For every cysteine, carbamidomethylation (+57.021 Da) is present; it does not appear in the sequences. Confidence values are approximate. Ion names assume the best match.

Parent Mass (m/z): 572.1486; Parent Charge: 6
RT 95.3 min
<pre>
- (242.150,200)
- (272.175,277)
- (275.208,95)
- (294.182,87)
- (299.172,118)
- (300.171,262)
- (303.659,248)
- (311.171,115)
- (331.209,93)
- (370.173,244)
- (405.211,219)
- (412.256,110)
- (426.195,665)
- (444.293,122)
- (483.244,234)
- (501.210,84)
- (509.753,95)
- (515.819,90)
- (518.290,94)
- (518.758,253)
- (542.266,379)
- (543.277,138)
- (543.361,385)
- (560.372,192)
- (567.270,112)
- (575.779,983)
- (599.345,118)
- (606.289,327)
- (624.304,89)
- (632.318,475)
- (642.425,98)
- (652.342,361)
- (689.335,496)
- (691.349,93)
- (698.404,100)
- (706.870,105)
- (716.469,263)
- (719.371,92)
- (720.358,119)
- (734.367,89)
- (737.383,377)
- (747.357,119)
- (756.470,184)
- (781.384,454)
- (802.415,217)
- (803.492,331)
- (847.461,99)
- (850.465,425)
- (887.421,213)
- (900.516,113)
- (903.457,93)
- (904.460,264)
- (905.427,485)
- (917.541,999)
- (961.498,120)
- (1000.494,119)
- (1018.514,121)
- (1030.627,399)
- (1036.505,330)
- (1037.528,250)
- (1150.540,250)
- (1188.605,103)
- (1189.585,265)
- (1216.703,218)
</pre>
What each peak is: 275.208 is y2 +KK; 560.372 is y5 +ATL; 716.469 is y7 +GV; 803.492 is y8 +S; 917.541 is y9 +N; 1030.627 is y10 +I; 515.819 is y10++; 1216.703 is y11 +W; 652.342 is b6; 781.384 is b7 +E; 483.244 is b9++ +PS; 1036.505 is b10 +A; 518.758 is b10++; 1150.540 is b11 +N; 575.779 is b11++; 632.318 is b12++ +L; 272.175 is y5-NH3++; 642.425 is y6-NH3; 900.516 is y9-NH3; 509.753 is b10-H2O++; 567.270 is b11-NH3++; 299.172 is ANL internal; 300.171 is LW internal; 311.171 is PVN internal; 370.173 is PSAN internal; 426.195 is PVND internal; 624.304 is PVNDPT internal
Candidates, best first:
#1 SKDHAIEPSANLVPVNDPTLLWINSGVATLKK | probable, 90%
Modifications: none
Elemental formula: C154H251N41O47
Theoretical neutral mass: 3426.8511 Da
Precursor mass error: -0.9 ppm
Intensity explained: 53%
Precursor neutral mass: 3426.848 Da

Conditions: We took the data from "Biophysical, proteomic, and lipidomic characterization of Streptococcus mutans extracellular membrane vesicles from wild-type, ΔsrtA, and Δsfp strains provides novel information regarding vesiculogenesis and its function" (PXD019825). Material from Streptococcus mutans serotype C was analysed. Proteins were digested with trypsin. Acquisition was done on Q Exactive HF.